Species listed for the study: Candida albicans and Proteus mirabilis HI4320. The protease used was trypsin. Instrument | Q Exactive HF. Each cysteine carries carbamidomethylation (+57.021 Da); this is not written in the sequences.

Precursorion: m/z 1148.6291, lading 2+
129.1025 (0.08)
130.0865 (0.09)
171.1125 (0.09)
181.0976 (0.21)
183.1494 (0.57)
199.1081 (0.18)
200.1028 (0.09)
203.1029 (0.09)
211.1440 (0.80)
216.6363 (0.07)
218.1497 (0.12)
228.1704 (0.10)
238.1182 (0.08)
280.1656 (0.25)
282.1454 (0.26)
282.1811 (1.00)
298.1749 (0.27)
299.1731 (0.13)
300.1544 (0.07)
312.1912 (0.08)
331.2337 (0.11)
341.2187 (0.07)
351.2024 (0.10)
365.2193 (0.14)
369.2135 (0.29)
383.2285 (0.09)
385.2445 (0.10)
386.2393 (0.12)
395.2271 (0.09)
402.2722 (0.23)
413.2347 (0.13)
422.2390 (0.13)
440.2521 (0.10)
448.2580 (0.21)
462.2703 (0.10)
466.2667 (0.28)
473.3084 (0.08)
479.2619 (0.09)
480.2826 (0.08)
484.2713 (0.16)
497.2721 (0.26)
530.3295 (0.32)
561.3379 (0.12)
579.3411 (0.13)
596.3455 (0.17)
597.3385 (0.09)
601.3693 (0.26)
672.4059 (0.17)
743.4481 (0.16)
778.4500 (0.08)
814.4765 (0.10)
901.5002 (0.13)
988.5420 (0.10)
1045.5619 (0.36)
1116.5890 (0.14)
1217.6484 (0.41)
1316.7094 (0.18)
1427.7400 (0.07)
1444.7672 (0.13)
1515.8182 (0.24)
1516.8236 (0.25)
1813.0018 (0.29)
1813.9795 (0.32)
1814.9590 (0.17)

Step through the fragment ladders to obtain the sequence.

For the precursor at m/z 1148.6291 in charge state 2+, the neutral mass is 2295.244 Da.

Reading the y ions from the C-terminus, with water plus a proton (19.018) as the start:
y2 218.1497: +199.1319 = a mass that would fit A + K
y3 331.2337: +113.0840 = L/I
y4 402.2722: +71.0385 = A
y5 473.3084: +71.0362 = A
y6 530.3295: +57.0211 = G
y7 601.3693: +71.0398 = A
y8 672.4059: +71.0366 = A
y9 743.4481: +71.0422 = A
y10 814.4765: +71.0284 = A
y11 901.5002: +87.0237 = S
y12 988.5420: +87.0418 = S
y13 1045.5619: +57.0199 = G
y14 1116.5890: +71.0271 = A
y15 1217.6484: +101.0594 = T
y16 1316.7094: +99.0610 = V
y17 1444.7672: +128.0578 = Q
y18 1515.8182: +71.0510 = A
y 1813.0018: +297.1836 = a stretch that the mass alone does not identify
Beyond the last y ion, up to the whole peptide (MH+): 483.25 = a stretch that the mass alone does not identify

b ladder as read from the N-terminus, with a proton (1.007) as the base:
b2 203.1029: +202.0956 = a mass that would fit A + M, or T + T
b3 300.1544: +97.0515 = P
b4 413.2347: +113.0803 = L/I
b5 484.2713: +71.0366 = A

The steps fix {202.0956}PLA{297.1836}AQVTAGSSAAAAGAAL{199.1319}, where a mass stands for residues that they leave open. L stands for leucine or isoleucine, which have the same mass.

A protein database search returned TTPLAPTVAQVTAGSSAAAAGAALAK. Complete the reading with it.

202.0956 Da is TT, whose residues add up to 202.095.
297.1836 Da is PTV, whose residues add up to 297.169.
199.1319 Da is AK, whose residues add up to 199.132.
The whole peptide comes to 2295.243 Da, against 2295.244 measured.

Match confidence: 99%
Assignments:
y1-H2O	129.1025
y1-NH3	130.0865
internal VA	171.1125
internal TP-H2O	181.0976
internal PL-CO	183.1494
internal TP	199.1081
internal AQ	200.1028
b2	203.1029
internal PL	211.1440
y2	218.1497
internal PTV-H2O	280.1656
b3-H2O	282.1454
internal PLA	282.1811
internal PTV	298.1749
internal VAQ	299.1731
b3	300.1544
internal TPL	312.1912
y3	331.2337
internal APTV	369.2135
internal TPLA	383.2285
y4-NH3	385.2445
b4-H2O	395.2271
y4	402.2722
b4	413.2347
b5-H2O	466.2667
y5	473.3084
internal PLAPT	480.2826
b5	484.2713
internal PTVAQ	497.2721
y6	530.3295
y7	601.3693
y8	672.4059
y9	743.4481
y10	814.4765
y11	901.5002
y12	988.5420
y13	1045.5619
y14	1116.5890
y15	1217.6484
y16	1316.7094
y17-NH3	1427.7400
y17	1444.7672
y18	1515.8182
y18 M+1	1516.8236
y21	1813.0018